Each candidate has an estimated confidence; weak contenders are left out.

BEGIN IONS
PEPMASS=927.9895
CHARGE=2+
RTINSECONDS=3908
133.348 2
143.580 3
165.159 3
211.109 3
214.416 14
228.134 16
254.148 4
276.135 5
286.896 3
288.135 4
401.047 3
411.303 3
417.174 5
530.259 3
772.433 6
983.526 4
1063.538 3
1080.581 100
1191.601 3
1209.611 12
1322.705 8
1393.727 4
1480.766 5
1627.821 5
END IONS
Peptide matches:
* VQFSALEPGPGPSAQTIR (90%)
Mods: none | Monoisotopic mass: 1853.9636 Da | Error: +0.5 ppm | Cleavages seen: 8 of 17 | Organism: Mus musculus | Precursor neutral mass: 1853.964 Da
Peak assignments: 1080.581 y11, 228.134 b2, 1209.611 y12, 1322.705 y13, 772.433 y7, 1480.766 y15, 276.135 int QF, 1627.821 y16, 983.526 y10, 1393.727 y14, 211.109 b2-NH3, 1191.601 y12-H2O, 1063.538 y11-NH3

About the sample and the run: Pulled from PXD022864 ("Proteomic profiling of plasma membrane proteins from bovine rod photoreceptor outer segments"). Species in the dataset: Bos taurus and Mus musculus. Recorded for this sample: material: retina serial section; section number: 2. Protein cleavage by trypsin. These are HCD spectra acquired on Q Exactive HF.